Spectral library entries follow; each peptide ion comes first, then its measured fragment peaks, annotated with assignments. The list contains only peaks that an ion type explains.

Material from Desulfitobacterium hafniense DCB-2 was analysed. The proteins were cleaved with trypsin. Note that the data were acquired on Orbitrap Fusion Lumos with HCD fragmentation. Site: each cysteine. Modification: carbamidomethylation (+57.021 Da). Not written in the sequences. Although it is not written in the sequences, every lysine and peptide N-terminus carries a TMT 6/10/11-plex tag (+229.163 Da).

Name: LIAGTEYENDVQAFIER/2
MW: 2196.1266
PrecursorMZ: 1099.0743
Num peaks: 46
120.081 54 imm. F
136.076 82 imm. Y
158.093 38 y1-NH3
175.120 318 y1
200.104 29 internal QA
228.135 36 internal VQ
230.078 31 internal ND
230.171 999 intact tag
243.135 27 internal IE
287.136 61 y2-NH3
293.114 57 internal EY
299.172 54 internal VQA
304.163 54 y2
315.261 437 a1
329.147 30 internal NDV
343.256 784 b1
347.173 35 internal QAF
359.121 29 internal END
400.221 38 y3-NH3
417.247 49 y3
428.345 94 a2
456.340 358 b2
522.186 50 internal YEND
527.378 190 b3
564.316 42 y4
584.399 92 b4
635.353 64 y5
657.452 37 a5
685.447 73 b5
763.412 49 y6
786.496 38 a6
796.480 27 b6-H2O
814.490 226 b6
862.480 420 y7
977.553 71 b7
1091.551 85 y9
1092.554 91 y9 isotope
1106.596 62 b8
1107.600 63 b8 isotope
1220.599 29 y10
1221.602 32 y10 isotope
1335.666 97 b10
1336.669 131 b10 isotope
1383.657 59 y11
1670.768 42 y14
1741.803 38 y15
Confidence: secure, 99%

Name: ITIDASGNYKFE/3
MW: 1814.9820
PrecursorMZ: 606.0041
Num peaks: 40
120.081 362 imm. F
136.076 268 imm. Y
145.061 29 internal SG
148.061 81 y1
159.077 35 internal AS
172.072 29 internal GN
229.119 24 internal ID
230.171 792 intact tag
259.105 28 internal SGN
295.130 158 y2
315.261 97 a1
343.256 194 b1
426.294 54 b2-H2O
444.304 359 b2
477.341 26 internal KF-CO
505.336 53 internal KF
521.332 97 internal YK
529.394 47 a3
539.379 37 b3-H2O
557.389 223 b3
635.376 50 internal NYK
652.390 275 y3
672.417 999 b4
692.397 46 internal GNYK
715.459 30 a5
743.454 301 b5
752.930 24 b10-NH3++
761.441 32 b10++
802.492 33 a6
812.475 41 b6-H2O
815.454 123 y4
830.487 116 b6
869.498 46 b7-H2O
887.509 118 b7
929.498 43 y5
969.493 33 y6-NH3
973.557 34 a8
986.520 48 y6
1001.552 110 b8
1164.618 28 b9
Confidence: secure, 99%

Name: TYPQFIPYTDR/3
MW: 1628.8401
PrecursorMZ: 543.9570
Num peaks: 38
112.087 17 imm. R-NH3
120.081 658 imm. F
136.076 75 imm. Y
158.093 52 y1-NH3
175.120 394 y1
217.083 35 internal TD
226.119 134 internal PQ
230.171 129 intact tag
233.129 212 internal YP-CO
237.124 19 internal YT-CO
261.124 95 internal YP
265.120 19 internal YT
273.121 62 y2-NH3
290.147 40 y2
303.224 43 a1
326.160 86 y5++
331.219 221 b1
362.173 53 internal PYT
373.187 20 y3-H2O
374.169 71 y3-NH3
391.195 104 y3
466.289 93 a2
476.273 31 b2-H2O
477.200 45 internal PYTD
494.283 999 b2
536.248 18 y4-H2O
537.232 34 y4-NH3
554.259 168 y4
591.337 41 b3
633.301 31 y5-H2O
634.286 74 y5-NH3
651.312 986 y5
691.400 184 a4
719.395 758 b4
764.396 60 y6
838.469 237 a5
866.464 251 b5
911.464 74 y7
Confidence: secure, 99%

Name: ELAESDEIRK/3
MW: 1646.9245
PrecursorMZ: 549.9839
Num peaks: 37
102.055 115 imm. E
201.088 80 internal AE
203.067 46 internal SD
230.171 999 intact tag
258.180 49 y2-NH3++
266.694 45 y2++
314.723 61 y3-NH3++
323.236 767 y3++
331.220 162 a1
332.111 56 internal ESD
359.215 416 b1
376.278 529 y1
378.753 61 y4-H2O++
387.758 621 y4++
444.305 72 a2
472.300 350 b2
488.788 259 y6++
515.353 400 y2-NH3
543.338 444 b3
544.315 83 p-NH3+++
588.829 101 y8++
589.330 108 y8++ isotope
628.439 163 y3-NH3
636.839 54 b9++
637.341 73 b9++ isotope
644.386 75 a4
645.372 213 y9++
672.381 387 b4
757.482 79 y4-NH3
759.414 111 b5
856.431 50 b6-H2O
874.441 691 b6
959.543 48 y6-NH3
975.489 93 a7
976.569 48 y6
1003.485 321 b7
1176.650 63 y8
Confidence: secure, 99%

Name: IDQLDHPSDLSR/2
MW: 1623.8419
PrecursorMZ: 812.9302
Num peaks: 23
101.071 160 imm. Q
110.072 284 imm. H
158.093 165 y1-NH3
175.120 719 y1
230.171 999 intact tag
245.125 117 y2-NH3
262.152 115 y2
300.120 300 internal PSD
315.260 221 a1
343.256 219 b1
357.226 145 y3-H2O
375.236 645 y3
437.181 109 internal DHPS
458.284 593 b2
586.342 280 b3
674.349 323 y6
699.427 101 b4
793.395 132 y7-H2O
923.518 100 a6
951.514 137 b6
1150.561 92 y10-NH3
1167.581 115 y10
1168.580 130 y10 isotope
Confidence: secure, 99%